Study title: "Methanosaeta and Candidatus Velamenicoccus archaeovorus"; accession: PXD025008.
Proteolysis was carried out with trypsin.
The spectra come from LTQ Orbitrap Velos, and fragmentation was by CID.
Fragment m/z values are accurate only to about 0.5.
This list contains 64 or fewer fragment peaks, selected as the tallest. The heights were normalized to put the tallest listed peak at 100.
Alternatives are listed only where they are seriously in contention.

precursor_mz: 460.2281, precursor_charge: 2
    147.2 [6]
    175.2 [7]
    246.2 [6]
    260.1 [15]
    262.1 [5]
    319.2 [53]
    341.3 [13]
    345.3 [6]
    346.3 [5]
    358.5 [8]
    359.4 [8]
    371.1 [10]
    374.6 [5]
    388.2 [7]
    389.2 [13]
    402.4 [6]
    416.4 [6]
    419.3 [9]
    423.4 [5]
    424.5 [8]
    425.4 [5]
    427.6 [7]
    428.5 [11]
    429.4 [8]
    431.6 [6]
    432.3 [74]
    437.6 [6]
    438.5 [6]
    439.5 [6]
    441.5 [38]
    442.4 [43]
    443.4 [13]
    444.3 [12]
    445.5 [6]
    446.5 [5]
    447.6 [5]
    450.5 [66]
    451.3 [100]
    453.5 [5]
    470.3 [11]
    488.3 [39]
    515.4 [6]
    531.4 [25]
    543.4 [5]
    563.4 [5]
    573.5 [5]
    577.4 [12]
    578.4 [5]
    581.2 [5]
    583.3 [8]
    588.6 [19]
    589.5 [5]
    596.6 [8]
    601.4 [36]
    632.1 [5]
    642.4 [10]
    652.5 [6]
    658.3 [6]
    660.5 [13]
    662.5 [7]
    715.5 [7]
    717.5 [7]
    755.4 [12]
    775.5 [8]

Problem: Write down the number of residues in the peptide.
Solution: Number of residues: 9.

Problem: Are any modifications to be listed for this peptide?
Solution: No.

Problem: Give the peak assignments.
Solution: 451.3 [precursor-H2O++], 432.3 [y4+], 319.2 [y3+], 488.3 [b5+], 601.4 [b6+], 531.4 [y5+], 260.1 [b3+], 389.2 [b4+], 660.5 [y6+], 470.3 [b5-H2O+], 371.1 [b4-H2O+], 642.4 [y6-H2O+], 775.5 [y7+], 583.3 [b6-H2O+], 388.2 [y7++], 175.2 [y1+], 658.3 [b7+], 262.1 [y2+]

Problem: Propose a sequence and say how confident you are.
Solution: SGDEVIGSR 0.99